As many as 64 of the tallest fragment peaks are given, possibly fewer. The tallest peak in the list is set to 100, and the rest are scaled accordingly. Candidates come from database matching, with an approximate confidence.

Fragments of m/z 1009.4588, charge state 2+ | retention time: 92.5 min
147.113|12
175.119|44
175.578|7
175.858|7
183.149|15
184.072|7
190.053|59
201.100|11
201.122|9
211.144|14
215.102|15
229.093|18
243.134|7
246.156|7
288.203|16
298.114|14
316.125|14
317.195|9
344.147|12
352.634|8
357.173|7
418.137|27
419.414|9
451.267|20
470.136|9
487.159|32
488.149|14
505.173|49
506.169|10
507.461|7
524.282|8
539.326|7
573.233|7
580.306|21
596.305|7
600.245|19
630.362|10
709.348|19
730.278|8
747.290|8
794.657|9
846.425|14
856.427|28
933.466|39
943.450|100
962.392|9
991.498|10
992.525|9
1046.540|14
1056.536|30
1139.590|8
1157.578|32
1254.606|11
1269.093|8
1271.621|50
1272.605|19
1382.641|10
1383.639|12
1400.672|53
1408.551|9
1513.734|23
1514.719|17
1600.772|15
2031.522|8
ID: (ac)-M(ox)NNSLENTISFEEYIR, 99%
Molecular formula: C86H132N22O32S
Precursor mass error: -3.4 ppm
Stretches of unproven order: none
Marked peaks: y1 at 175.12, b1 at 190.05, int NN-28 at 201.10, int SL at 201.12, int NN at 229.09, int LE at 243.13, y2 at 288.20, int NNS-18 at 298.11, int NNS at 316.13, b3 at 418.14, y3 at 451.27, b4-18 at 487.16, b4-17 at 488.15, b4 at 505.17, y4 at 580.31, b5-18 at 600.25, y5 at 709.35, b6-17 at 730.28, b6 at 747.29, y6 at 856.43, y7 at 943.45, b8 at 962.39, y8 at 1056.54, y9-18 at 1139.59, y9 at 1157.58, y10-17 at 1254.61, y10 at 1271.62, y11-18 at 1382.64, y11-17 at 1383.64, y11 at 1400.67, y12 at 1513.73, y13 at 1600.77

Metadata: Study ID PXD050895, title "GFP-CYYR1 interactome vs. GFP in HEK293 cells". Species of origin: Homo sapiens. The sample: strain: HEK293; material: cell lysate; extract: GFP-Trap affinity pull-down. Enzyme: trypsin. The spectra come from Q Exactive HF-X, and fragmentation was by HCD.